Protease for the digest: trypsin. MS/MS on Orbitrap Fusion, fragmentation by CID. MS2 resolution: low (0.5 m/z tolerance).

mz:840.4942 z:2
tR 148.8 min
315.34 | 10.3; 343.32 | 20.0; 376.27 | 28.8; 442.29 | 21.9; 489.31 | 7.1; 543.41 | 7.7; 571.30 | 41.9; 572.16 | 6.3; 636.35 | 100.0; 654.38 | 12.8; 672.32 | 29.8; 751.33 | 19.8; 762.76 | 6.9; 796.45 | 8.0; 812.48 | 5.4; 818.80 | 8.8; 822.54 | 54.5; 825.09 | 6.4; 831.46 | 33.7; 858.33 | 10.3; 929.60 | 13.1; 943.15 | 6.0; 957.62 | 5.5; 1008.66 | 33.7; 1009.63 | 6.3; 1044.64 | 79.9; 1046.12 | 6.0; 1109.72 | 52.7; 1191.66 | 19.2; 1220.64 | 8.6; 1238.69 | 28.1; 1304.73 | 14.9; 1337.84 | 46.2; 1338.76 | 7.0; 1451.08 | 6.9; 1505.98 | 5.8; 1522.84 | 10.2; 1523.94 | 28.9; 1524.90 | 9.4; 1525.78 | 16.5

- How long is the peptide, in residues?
  Peptide length = 10 residues.

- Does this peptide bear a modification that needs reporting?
  Affirmative: a TMT 6/10/11-plex tag on the N-terminus and a TMT 6/10/11-plex tag on K10.

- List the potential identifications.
  [TMT6plex]-IVETWADFLK[TMT6plex] (almost certain)

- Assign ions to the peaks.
  y1 376.27 | y2 489.31 | y3 636.35 | y4 751.33 | y5 822.54 | y6 1008.66 | y7 1109.72 | y8 1238.69 | y9 1337.84 | b1 343.32 | b2 442.29 | b3 571.30 | b4 672.32 | b5 858.33 | b6 929.60 | b7 1044.64 | b8 1191.66 | b9 1304.73 | y8-H2O 1220.64 | b4-H2O 654.38 | a1 315.34 | a3 543.41 | precursor-H2O 2+ 831.46 | b3 M+1 572.16 | y6 M+1 1009.63 | y9 M+1 1338.76

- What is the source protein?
  Uncharacterized protein (PAPYR_7889, A0ABQ8UIX3), residues 148 to 157.

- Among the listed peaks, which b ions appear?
  b1, b2, b3, b4, b5, b6, b7, b8 and b9.